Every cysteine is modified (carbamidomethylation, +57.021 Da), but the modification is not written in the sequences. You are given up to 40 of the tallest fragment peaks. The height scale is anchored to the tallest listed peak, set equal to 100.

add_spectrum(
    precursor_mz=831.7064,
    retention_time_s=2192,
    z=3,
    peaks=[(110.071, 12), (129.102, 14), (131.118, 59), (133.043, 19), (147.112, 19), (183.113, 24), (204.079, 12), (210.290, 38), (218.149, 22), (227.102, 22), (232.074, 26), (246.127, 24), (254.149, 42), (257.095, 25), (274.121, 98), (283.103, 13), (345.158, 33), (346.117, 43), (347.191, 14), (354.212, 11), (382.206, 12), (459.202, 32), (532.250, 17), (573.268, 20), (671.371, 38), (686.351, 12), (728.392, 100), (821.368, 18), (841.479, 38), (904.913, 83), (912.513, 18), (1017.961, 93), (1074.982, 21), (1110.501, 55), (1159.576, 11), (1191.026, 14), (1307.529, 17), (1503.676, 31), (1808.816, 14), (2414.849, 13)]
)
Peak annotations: 110.071 (Imm-H) | 129.102 (y_1-H2O) | 133.043 (Imm-C(cam)) | 147.112 (y_1) | 204.079 (CA-CO internal) | 218.149 (y_2) | 227.102 (PE internal) | 232.074 (CA internal) | 246.127 (a_2) | 274.121 (b_2) | 345.158 (b_3) | 346.117 (CAN internal) | 347.191 (y_3) | 382.206 (LGPN internal) | 459.202 (b_4) | 532.250 (PEPAH internal) | 671.371 (y_6) | 728.392 (y_7) | 841.479 (y_8) | 904.913 (y_18 2+) | 912.513 (y_9) | 1017.961 (y_20 2+) | 1074.982 (y_21 2+) | 1110.501 (y_22 2+) | 1159.576 (y_11) | 1503.676 (y_15) | 1808.816 (y_18)
Call: ICANPEPAHGGDDCSALGPNIEAK
Reliability: confident
Mods: only the fixed ones | Chemical formula: C102H161N31O38S2 | Monoisotopic mass: 2492.1060 Da | Mass error: -3.5 ppm | Share of listed intensity explained: 75% | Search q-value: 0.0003 | From protein: Uncharacterized protein LOC116293538 isoform X1 (LOC116293538, A0A6P8HKE0) | Location: 1327-1350 | Neutral mass: 2492.097 Da

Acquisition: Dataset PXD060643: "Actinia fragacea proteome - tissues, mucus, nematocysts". Taxonomy: Actinia fragacea. Sample details: material: nematocysts; extract: SDT buffer protein extract, trypsin digest. Proteolytic enzyme: trypsin. The mass spectrometer used for acquisition was Q Exactive HF.